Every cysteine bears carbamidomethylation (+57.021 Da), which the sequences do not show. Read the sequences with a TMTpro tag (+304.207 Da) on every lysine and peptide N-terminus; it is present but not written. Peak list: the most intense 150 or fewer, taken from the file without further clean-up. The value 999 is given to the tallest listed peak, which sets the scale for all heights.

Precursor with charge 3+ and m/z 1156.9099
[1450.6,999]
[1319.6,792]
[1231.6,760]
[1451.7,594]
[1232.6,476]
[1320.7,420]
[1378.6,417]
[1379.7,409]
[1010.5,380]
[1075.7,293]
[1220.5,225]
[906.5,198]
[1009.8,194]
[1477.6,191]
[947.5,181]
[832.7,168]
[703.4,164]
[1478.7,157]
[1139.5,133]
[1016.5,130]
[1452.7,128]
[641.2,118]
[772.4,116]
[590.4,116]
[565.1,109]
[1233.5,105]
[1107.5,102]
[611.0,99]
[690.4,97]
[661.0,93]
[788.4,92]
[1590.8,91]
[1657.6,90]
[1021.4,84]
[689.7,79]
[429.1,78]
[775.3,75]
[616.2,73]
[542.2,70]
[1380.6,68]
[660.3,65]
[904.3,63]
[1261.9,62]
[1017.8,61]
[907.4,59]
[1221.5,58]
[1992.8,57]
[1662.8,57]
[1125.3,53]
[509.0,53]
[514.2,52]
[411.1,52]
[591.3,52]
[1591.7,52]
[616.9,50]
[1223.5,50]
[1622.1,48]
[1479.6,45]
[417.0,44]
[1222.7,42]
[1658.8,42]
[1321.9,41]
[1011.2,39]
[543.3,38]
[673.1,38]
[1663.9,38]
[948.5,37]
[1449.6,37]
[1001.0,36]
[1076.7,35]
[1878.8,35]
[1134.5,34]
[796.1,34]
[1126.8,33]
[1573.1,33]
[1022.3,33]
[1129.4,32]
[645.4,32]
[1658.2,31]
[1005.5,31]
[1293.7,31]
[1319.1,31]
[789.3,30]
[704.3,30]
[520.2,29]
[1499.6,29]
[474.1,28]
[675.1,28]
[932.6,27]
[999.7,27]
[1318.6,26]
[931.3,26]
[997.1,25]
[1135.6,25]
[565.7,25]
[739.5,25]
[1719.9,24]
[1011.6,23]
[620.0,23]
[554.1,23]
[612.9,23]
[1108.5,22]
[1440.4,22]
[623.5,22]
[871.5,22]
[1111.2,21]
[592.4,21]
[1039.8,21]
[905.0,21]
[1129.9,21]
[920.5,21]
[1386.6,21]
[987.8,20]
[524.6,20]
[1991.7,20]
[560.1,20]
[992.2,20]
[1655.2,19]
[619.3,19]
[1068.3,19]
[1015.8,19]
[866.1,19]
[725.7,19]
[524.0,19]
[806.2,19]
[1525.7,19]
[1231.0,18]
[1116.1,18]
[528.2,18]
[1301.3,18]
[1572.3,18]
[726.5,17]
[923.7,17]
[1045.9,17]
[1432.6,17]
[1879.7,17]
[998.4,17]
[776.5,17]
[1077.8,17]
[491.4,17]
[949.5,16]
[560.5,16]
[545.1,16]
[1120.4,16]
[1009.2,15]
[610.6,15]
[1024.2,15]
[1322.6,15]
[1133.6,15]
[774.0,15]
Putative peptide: DAVLEDCLVMPDSEIVFPLDMGVVGHVAH (confidence 99%)
Elemental formula: C147[13C]7H243N35[15N]2O47S3
Mass error: -0.6 ppm
Share of listed intensity explained: 66%
Bond coverage: 21 of 28
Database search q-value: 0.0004
Source protein: Rod cGMP-specific 3',5'-cyclic phosphodiesterase subunit alpha (Pde6a, P27664)
Residues whose order the peaks leave open: D1-V3, G22-V24, G25-A28
Annotation: 520.2 is y5+ | 775.3 is y8+ | 906.5 is y9+ | 1021.4 is y10+ | 1134.5 is y11+ | 1231.6 is y12+ | 1378.6 is y13+ | 1477.6 is y14+ | 739.5 is y14++ | 1590.8 is y15+ | 796.1 is y15++ | 1719.9 is y16+ | 641.2 is y18+++ | 1010.5 is y19++ | 1075.7 is y20++ | 788.4 is y22+++ | 1319.1 is y24++ | 590.4 is b3+ | 703.4 is b4+ | 947.5 is b6+ | 1107.5 is b7+ | 1220.5 is b8+ | 611.0 is b8++ | 1319.6 is b9+ | 1450.6 is b10+ | 1662.8 is b12+ | 1878.8 is b14+ | 1657.6 is b28++ | 591.3 is b3+ isotope | 704.3 is b4+ isotope | 907.4 is y9+ isotope | 948.5 is b6+ isotope | 1022.3 is y10+ isotope | 1108.5 is b7+ isotope | 1135.6 is y11+ isotope | 1221.5 is b8+ isotope | 1232.6 is y12+ isotope | 1320.7 is b9+ isotope | 1379.7 is y13+ isotope | 1451.7 is b10+ isotope | 1478.7 is y14+ isotope | 1591.7 is y15+ isotope | 1663.9 is b12+ isotope | 1879.7 is b14+ isotope

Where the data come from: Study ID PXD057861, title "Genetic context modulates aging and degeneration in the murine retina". The sample was sourced from Mus musculus. Sample conditions: material: retina; mixed conditions: nine mouse strains at 4, 12 and 18 months, both sexes, plus pooled carrier channel. Protein cleavage by trypsin. Instrument used: Orbitrap Eclipse. Fragmentation used: CID. Expect fragment mass errors of up to 0.5 m/z.